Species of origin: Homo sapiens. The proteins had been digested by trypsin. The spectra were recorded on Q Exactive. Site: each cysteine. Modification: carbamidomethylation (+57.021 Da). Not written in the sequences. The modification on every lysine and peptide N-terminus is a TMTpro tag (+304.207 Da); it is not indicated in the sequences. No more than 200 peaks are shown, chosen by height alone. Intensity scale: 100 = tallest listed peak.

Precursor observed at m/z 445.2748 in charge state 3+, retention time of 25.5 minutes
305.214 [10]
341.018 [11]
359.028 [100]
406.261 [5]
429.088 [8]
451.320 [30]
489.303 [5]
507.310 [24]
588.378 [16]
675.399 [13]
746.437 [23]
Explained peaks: y1 at 451.320; y2 at 588.378; b1 at 406.261; b2 at 507.310; b4 at 675.399; b5 at 746.437; b2-H2O at 489.303; cleaved tag at 305.214
Sequence: TTPAAHK, 99%
Modified residues: only the fixed ones
Chemical formula: C47[13C]14H102N12[15N]4O16
Theoretical neutral mass: 1332.8011 Da
Intensity explained: 52%
Cleavages seen: 5 of 6
Source protein: MIF4G domain-containing protein (MIF4GD, A9UHW6)
Location: 208-214
Taxon: Homo sapiens
Measured neutral mass: 1332.803 Da